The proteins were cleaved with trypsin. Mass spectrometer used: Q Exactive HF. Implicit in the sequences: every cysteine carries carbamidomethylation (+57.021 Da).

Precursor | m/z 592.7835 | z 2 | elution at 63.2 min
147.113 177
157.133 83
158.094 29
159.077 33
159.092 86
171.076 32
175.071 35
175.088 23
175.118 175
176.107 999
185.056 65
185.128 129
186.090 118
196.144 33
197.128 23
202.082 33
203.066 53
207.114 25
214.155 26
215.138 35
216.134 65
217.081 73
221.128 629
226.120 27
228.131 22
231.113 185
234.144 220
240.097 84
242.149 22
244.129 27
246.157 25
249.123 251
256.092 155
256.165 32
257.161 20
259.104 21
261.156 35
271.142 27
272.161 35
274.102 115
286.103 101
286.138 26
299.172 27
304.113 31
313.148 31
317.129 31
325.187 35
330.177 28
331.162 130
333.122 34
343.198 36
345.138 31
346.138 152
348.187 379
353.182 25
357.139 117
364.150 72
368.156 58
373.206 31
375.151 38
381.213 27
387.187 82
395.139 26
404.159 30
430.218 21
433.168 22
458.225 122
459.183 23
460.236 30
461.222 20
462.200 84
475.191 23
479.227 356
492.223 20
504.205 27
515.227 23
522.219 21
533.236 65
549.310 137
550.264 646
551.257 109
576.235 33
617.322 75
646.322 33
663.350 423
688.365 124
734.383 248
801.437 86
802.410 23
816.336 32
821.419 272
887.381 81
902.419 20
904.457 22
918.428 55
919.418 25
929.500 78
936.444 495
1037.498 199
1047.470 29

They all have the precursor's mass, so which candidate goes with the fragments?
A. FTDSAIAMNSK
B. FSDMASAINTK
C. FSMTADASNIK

Select A (FTDSAIAMNSK).

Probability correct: 0.99
Labelled peaks:
  147.113 y1
  157.133 AI-CO internal
  159.077 SA internal
  175.071 DS-CO internal
  185.056 DS-H2O internal
  185.128 AI internal
  202.082 NS internal
  203.066 DS internal
  216.134 y2-H2O
  217.081 TD internal
  221.128 a2
  231.113 b2-H2O
  234.144 y2
  249.123 b2
  256.092 DSA-H2O internal
  256.165 AIA internal
  272.161 SAI internal
  274.102 DSA internal
  286.103 TDS-H2O internal
  304.113 TDS internal
  317.129 AMN internal
  330.177 y3-H2O
  331.162 y3-NH3
  333.122 MNS internal
  343.198 SAIA internal
  346.138 b3-H2O
  348.187 y3
  364.150 b3
  375.151 TDSA internal
  387.187 DSAI internal
  404.159 AMNS internal
  433.168 b4-H2O
  461.222 y4-H2O
  462.200 y4-NH3
  479.227 y4
  504.205 b5-H2O
  522.219 b5
  533.236 y5-NH3
  550.264 y5
  646.322 y6-NH3
  663.350 y6
  734.383 y7
  821.419 y8
  918.428 y9-H2O
  919.418 y9-NH3
  936.444 y9
  1037.498 y10